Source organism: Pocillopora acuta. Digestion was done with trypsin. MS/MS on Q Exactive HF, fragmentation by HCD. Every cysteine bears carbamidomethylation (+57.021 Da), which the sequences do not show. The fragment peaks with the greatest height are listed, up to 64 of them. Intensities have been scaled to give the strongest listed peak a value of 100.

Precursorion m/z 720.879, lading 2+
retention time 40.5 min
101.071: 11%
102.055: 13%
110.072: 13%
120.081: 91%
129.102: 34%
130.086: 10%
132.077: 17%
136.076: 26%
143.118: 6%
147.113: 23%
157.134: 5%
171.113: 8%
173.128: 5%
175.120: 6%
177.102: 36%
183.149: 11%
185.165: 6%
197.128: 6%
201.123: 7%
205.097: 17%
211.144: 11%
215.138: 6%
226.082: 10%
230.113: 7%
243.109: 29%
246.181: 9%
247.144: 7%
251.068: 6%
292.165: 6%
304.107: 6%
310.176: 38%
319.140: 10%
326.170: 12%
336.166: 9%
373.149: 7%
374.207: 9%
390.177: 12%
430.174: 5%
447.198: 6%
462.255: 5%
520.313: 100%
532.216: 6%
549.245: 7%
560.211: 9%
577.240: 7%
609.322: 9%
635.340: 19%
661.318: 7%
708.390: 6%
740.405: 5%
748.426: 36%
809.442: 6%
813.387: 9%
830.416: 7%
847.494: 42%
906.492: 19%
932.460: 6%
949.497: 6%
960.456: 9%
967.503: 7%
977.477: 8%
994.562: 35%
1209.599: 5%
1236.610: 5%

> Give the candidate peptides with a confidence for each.
GFNQFVLDPIYK (high)

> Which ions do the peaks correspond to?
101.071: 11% imm. Q
102.055: 13% n/a
110.072: 13% n/a
120.081: 91% imm. F
129.102: 34% y1-H2O
130.086: 10% y1-NH3
132.077: 17% n/a
136.076: 26% imm. Y
143.118: 6% n/a
147.113: 23% y1
157.134: 5% n/a
171.113: 8% n/a
173.128: 5% n/a
175.120: 6% n/a
177.102: 36% a2
183.149: 11% internal PI-CO
185.165: 6% n/a
197.128: 6% n/a
201.123: 7% n/a
205.097: 17% b2
211.144: 11% internal PI
215.138: 6% n/a
226.082: 10% n/a
230.113: 7% n/a
243.109: 29% internal NQ
246.181: 9% n/a
247.144: 7% internal FV
251.068: 6% n/a
292.165: 6% y2-H2O
304.107: 6% n/a
310.176: 38% y2
319.140: 10% b3
326.170: 12% internal LDP
336.166: 9% n/a
373.149: 7% n/a
374.207: 9% internal PIY
390.177: 12% internal FNQ
430.174: 5% b4-NH3
447.198: 6% b4
462.255: 5% n/a
520.313: 100% y4
532.216: 6% n/a
549.245: 7% n/a
560.211: 9% n/a
577.240: 7% b5-NH3
609.322: 9% n/a
635.340: 19% y5
661.318: 7% n/a
708.390: 6% n/a
740.405: 5% n/a
748.426: 36% y6
809.442: 6% n/a
813.387: 9% n/a
830.416: 7% n/a
847.494: 42% y7
906.492: 19% n/a
932.460: 6% n/a
949.497: 6% n/a
960.456: 9% n/a
967.503: 7% n/a
977.477: 8% n/a
994.562: 35% y8
1209.599: 5% n/a
1236.610: 5% n/a
Apparently also in the isolation window: QLDRPGYFFEPTVFTDVK [z=3] - 246.181 = y2, 462.255 = y4, 609.322 = y5, 708.390 = y6, 809.442 = y7, 830.416 = b7, 906.492 = y8, 977.477 = b8